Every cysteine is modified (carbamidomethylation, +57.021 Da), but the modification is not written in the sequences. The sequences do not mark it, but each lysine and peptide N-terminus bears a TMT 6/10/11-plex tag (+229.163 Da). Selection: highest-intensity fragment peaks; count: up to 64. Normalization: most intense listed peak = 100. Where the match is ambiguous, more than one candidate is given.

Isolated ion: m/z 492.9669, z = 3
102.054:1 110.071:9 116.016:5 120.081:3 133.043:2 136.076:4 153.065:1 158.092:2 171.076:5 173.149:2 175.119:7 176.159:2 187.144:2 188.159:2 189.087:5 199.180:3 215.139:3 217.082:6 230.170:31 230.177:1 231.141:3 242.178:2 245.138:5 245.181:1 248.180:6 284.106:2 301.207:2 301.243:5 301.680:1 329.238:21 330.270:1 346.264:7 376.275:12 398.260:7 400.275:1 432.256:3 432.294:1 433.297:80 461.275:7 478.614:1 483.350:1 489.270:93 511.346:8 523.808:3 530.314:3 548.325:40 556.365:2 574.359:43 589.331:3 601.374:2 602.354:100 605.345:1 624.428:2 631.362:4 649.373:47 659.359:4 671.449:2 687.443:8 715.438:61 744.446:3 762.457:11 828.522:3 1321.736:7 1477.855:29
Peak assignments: y1 +K = 376.275; y2 +G = 433.297; y3 +D = 548.325; y4 +T = 649.373; y5 +I = 762.457; b1 +V = 329.238; b2 +C = 489.270; b3 +I = 602.354; b4 +L = 715.438; b5 +I = 828.522; y3-H2O = 530.314; y4-H2O = 631.362; y5-H2O = 744.446; a1 = 301.243; a2 = 461.275; a3 = 574.359; a4 = 687.443; int IT-CO = 187.144; int TD-CO = 189.087; int IT = 215.139; int TD = 217.082; C(cam) immonium = 133.043; whole tag = 230.170
Candidate: VCILITDGK
Certainty: 0.99
Modifications: only the fixed ones
Theoretical neutral mass: 1475.8787 Da
Backbone bonds with an ion: 8 of 8
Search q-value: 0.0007
Protein: Collagen alpha-1(VII) chain (COL7A1, Q02388)
Position in protein: 143-151
Protein's organism: Homo sapiens

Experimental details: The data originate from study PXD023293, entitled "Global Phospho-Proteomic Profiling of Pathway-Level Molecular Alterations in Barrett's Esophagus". The biological source of the sample is Homo sapiens. For digestion, trypsin was used. MS used: Q Exactive HF-X. These are deconvoluted peaks, so an ion of higher charge, the precursor included, can appear at its 1+ m/z.